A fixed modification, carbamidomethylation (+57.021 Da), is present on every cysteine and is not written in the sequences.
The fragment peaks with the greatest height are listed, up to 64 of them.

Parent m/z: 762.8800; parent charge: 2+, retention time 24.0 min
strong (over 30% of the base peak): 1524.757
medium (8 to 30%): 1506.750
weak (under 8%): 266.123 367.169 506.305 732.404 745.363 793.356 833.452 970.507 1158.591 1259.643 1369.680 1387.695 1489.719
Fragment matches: 506.305 y4, 732.404 y6, 833.452 y7, 970.507 y8, 1158.591 y10, 1259.643 y11, 1387.695 y12, 266.123 b2, 367.169 b3, 793.356 b7, 1369.680 y12-H2O, 1524.757 parent
Assignment: HQTTSHTPEALFR
Est. probability: 99%
Other candidates: none close
Chemical formula: C66H101N21O21
Calculated monoisotopic mass: 1523.7481 Da
Mass error: -1.7 ppm
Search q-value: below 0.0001
Protein's organism: Caulobacter vibrioides
Order taken from the database: T4-S5, P8-E9, A10-R13

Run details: Species sampled: Caulobacter vibrioides NA1000. The proteins had been digested by trypsin. Mass spectrometer used: timsTOF Pro.